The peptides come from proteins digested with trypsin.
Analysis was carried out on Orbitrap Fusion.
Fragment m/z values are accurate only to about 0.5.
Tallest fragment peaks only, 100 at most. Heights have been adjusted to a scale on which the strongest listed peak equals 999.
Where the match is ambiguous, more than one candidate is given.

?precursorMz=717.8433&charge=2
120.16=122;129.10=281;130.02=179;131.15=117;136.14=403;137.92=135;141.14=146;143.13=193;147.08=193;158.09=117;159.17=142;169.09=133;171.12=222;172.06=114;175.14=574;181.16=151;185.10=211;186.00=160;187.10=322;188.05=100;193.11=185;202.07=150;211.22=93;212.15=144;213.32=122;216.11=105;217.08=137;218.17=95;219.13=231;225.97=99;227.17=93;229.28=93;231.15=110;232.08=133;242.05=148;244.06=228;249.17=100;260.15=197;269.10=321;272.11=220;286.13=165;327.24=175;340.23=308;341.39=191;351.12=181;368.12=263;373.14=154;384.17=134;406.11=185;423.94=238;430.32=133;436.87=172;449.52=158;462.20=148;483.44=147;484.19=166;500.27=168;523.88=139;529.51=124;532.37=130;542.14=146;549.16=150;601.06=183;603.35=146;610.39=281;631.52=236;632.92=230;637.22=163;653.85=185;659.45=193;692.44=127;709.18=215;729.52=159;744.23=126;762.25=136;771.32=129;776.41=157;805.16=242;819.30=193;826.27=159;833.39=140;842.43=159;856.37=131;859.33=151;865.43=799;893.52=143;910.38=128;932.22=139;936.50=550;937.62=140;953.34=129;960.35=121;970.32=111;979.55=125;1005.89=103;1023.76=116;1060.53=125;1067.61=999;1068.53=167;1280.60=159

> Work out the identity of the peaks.
y9: 1067.61
y7: 865.43
y1: 175.14
y8: 936.50
immonium Y: 136.14
b3: 269.10
a4: 340.23
b4: 368.12
b4-NH3: 351.12
y9 iso1: 1068.53
y2-H2O: 286.13
y11: 1280.60
y8 iso1: 937.62
y4: 532.37
y1-NH3: 158.09

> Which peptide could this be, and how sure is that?
GPNVMAGYLNNER [very strong]

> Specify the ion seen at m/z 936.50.
Ion y8 is the peak at m/z 936.50: the last 8 residues (AGYLNNER), charge 1+.